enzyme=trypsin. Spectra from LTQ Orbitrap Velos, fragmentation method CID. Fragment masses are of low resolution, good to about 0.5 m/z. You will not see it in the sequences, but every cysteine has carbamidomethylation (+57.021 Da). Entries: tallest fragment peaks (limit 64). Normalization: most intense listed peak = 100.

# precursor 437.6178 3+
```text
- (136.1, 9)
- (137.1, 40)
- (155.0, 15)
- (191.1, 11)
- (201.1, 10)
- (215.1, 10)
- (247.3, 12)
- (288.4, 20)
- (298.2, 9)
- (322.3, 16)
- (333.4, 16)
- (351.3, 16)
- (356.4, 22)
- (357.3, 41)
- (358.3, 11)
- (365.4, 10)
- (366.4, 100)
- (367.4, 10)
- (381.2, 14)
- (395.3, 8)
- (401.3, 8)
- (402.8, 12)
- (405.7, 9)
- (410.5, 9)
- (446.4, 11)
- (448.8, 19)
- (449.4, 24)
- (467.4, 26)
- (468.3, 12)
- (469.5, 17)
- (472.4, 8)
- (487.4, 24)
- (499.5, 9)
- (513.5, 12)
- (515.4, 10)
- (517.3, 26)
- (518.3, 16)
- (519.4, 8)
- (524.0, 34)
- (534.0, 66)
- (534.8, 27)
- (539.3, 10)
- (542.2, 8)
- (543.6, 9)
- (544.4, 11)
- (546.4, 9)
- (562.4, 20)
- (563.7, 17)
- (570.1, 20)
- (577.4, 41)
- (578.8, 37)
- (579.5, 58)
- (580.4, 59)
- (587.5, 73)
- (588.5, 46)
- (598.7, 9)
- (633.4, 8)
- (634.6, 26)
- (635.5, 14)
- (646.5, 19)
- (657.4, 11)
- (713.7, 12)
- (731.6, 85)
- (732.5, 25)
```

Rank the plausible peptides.
K(+8)QTTLPFK(+8)PVK(+8)
Certainty: very strong, 99%

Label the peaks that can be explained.
- 366.4: y6^2 or b3
- 731.6: y6
- 580.4: b5
- 578.8: b10^2
- 524.0: y9^2
- 467.4: b4
- 634.6: y5
- 732.5: y6 iso1
- 487.4: y4
- 469.5: y4-H2O
- 351.3: y3
- 333.4: y3-H2O
- 635.5: y5 iso1
- 247.3: b2-H2O

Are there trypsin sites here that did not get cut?
The peptide contains none.

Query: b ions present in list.
b4, b5 and b10.

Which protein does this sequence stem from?
DNA topoisomerase 2-alpha (Top2a, Q01320), residues 1272 to 1282.

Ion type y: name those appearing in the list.
y3, y4, y5, y6 and y9.